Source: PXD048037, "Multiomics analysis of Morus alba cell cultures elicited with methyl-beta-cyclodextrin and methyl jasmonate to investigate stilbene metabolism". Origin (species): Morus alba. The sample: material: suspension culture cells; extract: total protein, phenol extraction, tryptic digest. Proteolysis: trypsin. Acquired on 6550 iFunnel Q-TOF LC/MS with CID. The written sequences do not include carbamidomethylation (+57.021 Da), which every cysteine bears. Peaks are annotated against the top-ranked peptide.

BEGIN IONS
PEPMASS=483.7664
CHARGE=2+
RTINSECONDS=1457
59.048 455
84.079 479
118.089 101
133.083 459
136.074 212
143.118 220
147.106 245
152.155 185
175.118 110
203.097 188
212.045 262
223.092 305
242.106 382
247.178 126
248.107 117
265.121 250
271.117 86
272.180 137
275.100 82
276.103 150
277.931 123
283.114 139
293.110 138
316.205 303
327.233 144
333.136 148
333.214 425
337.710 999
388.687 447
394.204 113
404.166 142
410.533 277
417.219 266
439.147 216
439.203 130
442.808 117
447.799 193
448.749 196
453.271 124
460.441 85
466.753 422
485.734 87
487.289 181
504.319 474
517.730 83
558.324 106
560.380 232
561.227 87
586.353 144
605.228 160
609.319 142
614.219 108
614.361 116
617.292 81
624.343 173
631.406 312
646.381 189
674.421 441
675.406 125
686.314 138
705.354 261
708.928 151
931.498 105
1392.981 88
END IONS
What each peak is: none made
First choice: no peptide assigned
Neutral mass: 965.518 Da